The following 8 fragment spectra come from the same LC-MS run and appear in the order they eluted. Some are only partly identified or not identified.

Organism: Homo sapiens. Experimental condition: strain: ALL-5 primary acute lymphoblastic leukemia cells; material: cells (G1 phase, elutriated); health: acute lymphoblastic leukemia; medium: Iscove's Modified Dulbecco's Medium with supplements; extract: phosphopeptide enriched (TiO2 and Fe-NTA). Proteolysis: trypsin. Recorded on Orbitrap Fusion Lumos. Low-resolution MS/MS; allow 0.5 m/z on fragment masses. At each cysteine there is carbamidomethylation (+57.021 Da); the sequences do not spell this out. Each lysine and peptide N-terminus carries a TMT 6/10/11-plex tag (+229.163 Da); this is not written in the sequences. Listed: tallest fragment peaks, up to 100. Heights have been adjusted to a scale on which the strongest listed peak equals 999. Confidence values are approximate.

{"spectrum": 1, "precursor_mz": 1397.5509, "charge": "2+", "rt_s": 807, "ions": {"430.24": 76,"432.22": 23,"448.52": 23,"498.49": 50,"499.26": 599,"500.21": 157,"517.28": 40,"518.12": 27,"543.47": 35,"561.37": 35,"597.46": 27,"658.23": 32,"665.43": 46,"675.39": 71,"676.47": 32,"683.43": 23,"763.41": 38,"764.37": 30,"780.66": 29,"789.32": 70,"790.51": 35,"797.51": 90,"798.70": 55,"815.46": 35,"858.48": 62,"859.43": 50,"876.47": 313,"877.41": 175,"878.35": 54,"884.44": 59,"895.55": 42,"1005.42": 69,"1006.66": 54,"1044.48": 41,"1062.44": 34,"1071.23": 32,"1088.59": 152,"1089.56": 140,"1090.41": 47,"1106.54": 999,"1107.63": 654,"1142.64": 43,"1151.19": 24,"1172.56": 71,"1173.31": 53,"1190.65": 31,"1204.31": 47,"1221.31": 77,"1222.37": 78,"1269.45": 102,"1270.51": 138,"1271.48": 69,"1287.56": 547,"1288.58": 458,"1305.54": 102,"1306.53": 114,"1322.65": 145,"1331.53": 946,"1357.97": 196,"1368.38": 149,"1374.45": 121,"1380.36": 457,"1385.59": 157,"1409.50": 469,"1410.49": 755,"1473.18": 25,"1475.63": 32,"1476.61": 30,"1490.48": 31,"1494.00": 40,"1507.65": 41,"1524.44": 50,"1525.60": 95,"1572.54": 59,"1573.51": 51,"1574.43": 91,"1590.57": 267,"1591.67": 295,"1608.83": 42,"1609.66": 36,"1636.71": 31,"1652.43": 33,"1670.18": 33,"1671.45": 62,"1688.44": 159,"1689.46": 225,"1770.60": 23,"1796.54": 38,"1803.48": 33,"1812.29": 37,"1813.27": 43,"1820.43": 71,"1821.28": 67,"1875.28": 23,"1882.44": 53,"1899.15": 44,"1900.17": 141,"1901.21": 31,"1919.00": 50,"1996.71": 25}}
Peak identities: [(430.24, "b2"), (432.22, "y3"), (499.26, "b3-98"), (500.21, "b3-98 13C"), (561.37, "y4"), (597.46, "b3"), (675.39, "y5"), (683.43, "b5-98"), (763.41, "b5-18"), (789.32, "y6"), (790.51, "y6 13C"), (797.51, "b6-98"), (798.70, "b6-98 13C"), (858.48, "y7-18"), (876.47, "y7"), (884.44, "b7-98"), (895.55, "b6"), (1005.42, "y8"), (1044.48, "b8-98"), (1088.59, "y9-18"), (1106.54, "y9"), (1107.63, "y9 13C"), (1142.64, "b8"), (1172.56, "b9-98"), (1270.51, "b9"), (1271.48, "b9 13C"), (1287.56, "b10-98"), (1288.58, "b10-98 13C"), (1305.54, "y11-17"), (1322.65, "y11"), (1385.59, "b10"), (1409.50, "y12"), (1475.63, "b12-98"), (1476.61, "b12-98 13C"), (1507.65, "y13-17"), (1590.57, "b13-98"), (1591.67, "b13-98 13C"), (1996.71, "y17-17")]
Peptide candidates:
1. EAS(ph)PSNSCQDSTDTESNNEEQR [90%]
2. EASPS(ph)NSCQDSTDTESNNEEQR [5%]
Too few site-determining ions to place the modification firmly.
Bonds covered: 14 of 21
Protein's organism: Homo sapiens

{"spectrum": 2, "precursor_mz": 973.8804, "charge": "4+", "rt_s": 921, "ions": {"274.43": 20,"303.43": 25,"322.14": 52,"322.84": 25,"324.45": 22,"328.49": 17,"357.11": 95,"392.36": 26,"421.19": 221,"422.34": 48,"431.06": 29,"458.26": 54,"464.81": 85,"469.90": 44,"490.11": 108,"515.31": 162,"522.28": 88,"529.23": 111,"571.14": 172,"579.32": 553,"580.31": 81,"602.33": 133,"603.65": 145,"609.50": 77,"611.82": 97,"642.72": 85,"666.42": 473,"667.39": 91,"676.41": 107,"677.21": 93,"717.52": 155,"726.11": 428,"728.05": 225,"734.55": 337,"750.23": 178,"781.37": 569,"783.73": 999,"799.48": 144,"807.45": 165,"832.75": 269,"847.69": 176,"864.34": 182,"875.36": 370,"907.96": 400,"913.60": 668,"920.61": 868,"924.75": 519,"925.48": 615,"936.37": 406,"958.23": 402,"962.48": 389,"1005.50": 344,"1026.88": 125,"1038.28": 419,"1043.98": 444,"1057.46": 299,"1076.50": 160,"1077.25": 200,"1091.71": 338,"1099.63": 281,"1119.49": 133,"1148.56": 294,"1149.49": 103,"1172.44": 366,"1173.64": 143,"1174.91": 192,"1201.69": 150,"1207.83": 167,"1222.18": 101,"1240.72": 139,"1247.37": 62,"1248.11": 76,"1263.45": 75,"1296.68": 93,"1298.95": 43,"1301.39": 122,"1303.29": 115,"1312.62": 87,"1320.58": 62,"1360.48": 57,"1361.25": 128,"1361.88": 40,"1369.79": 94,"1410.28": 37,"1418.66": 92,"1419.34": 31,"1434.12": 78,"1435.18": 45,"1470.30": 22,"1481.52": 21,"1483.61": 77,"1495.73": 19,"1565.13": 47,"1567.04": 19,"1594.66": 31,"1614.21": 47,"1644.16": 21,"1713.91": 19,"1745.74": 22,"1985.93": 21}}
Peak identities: no assignments
Peptide candidates: no confident match

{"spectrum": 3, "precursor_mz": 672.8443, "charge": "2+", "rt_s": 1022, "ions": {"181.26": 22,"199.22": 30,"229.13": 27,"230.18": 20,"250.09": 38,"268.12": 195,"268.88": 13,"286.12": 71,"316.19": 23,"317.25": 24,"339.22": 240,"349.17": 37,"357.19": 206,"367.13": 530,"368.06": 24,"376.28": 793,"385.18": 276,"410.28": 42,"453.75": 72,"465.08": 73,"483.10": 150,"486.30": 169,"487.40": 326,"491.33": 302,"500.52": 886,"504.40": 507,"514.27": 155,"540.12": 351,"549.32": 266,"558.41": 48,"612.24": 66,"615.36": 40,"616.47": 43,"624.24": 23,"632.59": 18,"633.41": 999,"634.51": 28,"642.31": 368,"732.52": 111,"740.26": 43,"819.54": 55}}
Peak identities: no assignments
Peptide candidates: unassigned

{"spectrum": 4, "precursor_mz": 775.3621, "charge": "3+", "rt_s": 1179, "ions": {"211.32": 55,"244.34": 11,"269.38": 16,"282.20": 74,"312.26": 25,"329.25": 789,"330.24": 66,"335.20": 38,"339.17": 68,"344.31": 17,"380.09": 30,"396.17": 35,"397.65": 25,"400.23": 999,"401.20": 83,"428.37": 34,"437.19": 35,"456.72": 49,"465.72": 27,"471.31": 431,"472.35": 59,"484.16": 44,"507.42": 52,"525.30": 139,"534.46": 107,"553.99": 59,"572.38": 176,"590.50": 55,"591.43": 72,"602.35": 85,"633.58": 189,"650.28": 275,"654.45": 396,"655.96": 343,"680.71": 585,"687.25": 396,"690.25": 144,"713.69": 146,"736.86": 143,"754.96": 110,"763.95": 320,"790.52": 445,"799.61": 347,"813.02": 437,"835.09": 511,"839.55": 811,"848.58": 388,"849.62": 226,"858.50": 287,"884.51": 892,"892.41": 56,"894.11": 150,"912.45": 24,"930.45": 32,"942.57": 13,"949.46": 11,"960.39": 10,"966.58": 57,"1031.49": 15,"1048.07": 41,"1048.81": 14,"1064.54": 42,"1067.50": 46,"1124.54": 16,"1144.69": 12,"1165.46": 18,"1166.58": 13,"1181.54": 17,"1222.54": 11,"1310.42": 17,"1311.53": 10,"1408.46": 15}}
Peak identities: no assignments
Peptide candidates: no peptide assigned

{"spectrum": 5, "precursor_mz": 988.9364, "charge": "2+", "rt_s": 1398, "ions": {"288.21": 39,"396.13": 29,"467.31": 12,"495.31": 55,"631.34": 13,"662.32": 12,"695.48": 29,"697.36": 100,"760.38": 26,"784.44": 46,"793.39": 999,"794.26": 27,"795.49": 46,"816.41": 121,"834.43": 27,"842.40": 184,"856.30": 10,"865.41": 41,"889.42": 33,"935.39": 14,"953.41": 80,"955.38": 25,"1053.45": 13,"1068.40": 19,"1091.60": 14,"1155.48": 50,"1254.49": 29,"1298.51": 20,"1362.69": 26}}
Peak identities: no assignments
Peptide candidates: no confident match

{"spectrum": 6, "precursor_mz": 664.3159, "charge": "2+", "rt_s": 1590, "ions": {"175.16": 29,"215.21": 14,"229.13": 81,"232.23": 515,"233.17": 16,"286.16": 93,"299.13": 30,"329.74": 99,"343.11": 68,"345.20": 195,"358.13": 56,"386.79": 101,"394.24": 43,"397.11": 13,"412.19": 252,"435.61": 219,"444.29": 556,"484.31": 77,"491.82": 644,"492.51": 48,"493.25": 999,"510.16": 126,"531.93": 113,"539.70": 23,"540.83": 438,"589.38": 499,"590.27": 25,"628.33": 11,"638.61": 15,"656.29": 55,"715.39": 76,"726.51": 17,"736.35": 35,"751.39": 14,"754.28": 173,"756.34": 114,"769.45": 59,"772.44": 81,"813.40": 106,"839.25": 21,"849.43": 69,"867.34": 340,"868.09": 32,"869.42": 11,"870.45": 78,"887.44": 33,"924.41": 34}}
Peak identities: [(175.16, "y1"), (286.16, "y2-18 or y4-18(2+)"), (329.74, "y5-98(2+)"), (345.20, "b1"), (386.79, "y6-98(2+)"), (435.61, "y6(2+)"), (492.51, "y7(2+)"), (589.38, "y4"), (590.27, "y4 13C"), (756.34, "y5"), (772.44, "y6-98"), (870.45, "y6")]
Peptide candidates:
1. DINS(ph)WVER [50%]
2. QWGWT(ph)QGR [5%]
More than one sequence is compatible with the scan.

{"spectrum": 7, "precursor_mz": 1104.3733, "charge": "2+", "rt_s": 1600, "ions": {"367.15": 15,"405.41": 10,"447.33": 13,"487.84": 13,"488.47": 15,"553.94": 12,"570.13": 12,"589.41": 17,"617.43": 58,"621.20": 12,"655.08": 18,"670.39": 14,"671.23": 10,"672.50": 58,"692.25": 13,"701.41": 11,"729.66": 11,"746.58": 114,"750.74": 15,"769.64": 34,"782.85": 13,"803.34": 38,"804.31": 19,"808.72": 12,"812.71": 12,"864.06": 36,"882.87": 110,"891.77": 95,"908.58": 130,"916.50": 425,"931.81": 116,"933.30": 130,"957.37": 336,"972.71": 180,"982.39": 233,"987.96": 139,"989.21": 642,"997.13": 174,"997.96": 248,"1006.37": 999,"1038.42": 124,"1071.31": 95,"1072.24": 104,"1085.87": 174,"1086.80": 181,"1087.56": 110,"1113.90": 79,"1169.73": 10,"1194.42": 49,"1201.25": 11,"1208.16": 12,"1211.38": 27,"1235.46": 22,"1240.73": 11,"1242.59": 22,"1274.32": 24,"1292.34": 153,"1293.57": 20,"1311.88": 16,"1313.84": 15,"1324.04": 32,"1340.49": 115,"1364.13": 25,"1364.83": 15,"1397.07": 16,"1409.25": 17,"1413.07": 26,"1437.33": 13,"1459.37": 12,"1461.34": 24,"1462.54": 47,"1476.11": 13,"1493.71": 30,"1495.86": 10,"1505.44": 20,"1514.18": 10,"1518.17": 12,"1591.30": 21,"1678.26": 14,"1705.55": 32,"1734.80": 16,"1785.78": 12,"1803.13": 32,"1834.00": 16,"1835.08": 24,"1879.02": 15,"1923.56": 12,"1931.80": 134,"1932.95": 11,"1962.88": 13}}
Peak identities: no assignments
Peptide candidates: unassigned

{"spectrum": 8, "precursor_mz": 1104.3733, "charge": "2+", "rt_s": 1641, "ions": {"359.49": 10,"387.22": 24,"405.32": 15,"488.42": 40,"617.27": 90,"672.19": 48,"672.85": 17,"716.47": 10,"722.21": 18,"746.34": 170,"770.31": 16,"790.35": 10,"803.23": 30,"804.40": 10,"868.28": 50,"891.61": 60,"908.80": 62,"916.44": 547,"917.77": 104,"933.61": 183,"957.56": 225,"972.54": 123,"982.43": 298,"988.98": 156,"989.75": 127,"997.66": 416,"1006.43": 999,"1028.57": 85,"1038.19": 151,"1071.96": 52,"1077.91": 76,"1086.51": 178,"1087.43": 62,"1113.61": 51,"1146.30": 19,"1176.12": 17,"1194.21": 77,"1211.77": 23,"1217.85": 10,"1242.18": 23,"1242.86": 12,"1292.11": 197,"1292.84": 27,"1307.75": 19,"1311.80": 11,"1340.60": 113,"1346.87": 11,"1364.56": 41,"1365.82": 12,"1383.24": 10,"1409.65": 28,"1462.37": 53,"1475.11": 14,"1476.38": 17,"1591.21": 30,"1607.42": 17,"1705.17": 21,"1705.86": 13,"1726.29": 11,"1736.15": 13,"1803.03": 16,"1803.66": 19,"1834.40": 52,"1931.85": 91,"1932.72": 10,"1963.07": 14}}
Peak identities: no assignments
Peptide candidates: no peptide assigned